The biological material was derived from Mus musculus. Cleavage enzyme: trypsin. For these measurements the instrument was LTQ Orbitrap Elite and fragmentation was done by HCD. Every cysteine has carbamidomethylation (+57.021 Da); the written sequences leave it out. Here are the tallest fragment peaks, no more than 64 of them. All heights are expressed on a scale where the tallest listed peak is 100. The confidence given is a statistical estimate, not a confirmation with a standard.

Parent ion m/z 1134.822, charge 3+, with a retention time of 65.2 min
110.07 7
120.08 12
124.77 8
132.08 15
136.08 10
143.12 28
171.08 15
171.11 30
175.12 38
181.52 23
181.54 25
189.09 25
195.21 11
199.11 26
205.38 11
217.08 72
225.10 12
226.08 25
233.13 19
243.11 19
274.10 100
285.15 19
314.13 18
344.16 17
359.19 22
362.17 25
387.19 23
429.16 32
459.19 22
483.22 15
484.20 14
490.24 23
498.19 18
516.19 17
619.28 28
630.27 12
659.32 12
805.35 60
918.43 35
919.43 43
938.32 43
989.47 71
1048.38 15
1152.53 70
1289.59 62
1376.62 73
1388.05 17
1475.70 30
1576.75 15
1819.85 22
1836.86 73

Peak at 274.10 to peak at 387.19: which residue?
The interval measures 113.09 and matches leucine or isoleucine (L/I), residue mass 113.08.

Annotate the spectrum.
175.12 [y1 +R], 490.24 [y3 +WE], 619.28 [y4 +E], 805.35 [y6 +GE], 918.43 [y7 +I], 989.47 [y8 +A], 1152.53 [y9 +Y], 1289.59 [y10 +H], 1376.62 [y11 +S], 1475.70 [y12 +V], 1576.75 [y13 +T], 1836.86 [y15 +PY], 217.08 [b2 +SE], 274.10 [b3 +G], 387.19 [b4 +L], 1819.85 [y15-17], 483.22 [b5-18], 484.20 [b5-17], 189.09 [a2], 359.19 [a4], 143.12 [GL-28 internal], 171.11 [GL internal], 199.11 [PT internal], 225.10 [SH internal], 243.11 [NQ internal], 285.15 [GLN internal], 314.13 [PTD internal], 344.16 [PYT-18 internal], 362.17 [PYT internal], 429.16 [PTDD internal], 516.19 [PTDDS internal], 110.07 [imm(H)], 120.08 [imm(F)], 136.08 [imm(Y)]

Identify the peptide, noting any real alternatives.
#1 SEGLNQPTDDSCFDPYTVSHYAIGEEWER	secure

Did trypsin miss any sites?
None were missed.

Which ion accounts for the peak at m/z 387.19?
The m/z 387.19 peak is b4, meaning the first 4 residues (SEGL), charge 1+.